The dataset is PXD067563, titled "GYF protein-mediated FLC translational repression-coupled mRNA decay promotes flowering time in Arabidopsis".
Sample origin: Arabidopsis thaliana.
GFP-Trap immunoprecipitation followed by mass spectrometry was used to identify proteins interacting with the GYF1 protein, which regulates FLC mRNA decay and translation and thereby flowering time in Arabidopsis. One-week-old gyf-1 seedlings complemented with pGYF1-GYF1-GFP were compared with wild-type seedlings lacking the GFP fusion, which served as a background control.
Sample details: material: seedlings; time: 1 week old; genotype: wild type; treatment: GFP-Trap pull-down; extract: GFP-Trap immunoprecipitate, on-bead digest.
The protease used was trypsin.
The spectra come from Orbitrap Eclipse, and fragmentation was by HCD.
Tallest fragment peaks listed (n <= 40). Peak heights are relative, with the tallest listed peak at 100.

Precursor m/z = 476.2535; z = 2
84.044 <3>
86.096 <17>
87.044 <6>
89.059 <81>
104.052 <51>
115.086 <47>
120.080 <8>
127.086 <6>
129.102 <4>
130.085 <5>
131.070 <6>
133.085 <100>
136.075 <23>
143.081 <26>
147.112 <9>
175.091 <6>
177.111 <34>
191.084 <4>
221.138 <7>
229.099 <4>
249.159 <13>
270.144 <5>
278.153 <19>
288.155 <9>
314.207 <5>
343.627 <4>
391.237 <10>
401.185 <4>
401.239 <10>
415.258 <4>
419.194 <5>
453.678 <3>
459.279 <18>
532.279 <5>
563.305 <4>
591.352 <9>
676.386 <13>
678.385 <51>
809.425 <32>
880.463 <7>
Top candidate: AAMSSLLMK
Confidence: 99%
PTMs: none | Formula: C40H74N10O12S2 | Calculated mass: 950.4929 Da | Intensity explained: 47% | Bond coverage: 7 of 8 | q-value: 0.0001 | Measured neutral mass: 950.492 Da
Peak labels: 86.096 is Imm-L/I | 104.052 is Imm-M | 115.086 is a2 | 129.102 is y1-H2O | 130.085 is y1-NH3 | 143.081 is b2 | 147.112 is y1 | 270.144 is int(SSL-H2O) | 278.153 is y2 | 288.155 is int(SSL) | 314.207 is int(SLL) | 391.237 is y3 | 401.239 is int(SSLL) | 419.194 is int(MSSL) | 591.352 is y5 | 678.385 is y6 | 809.425 is y7 | 880.463 is y8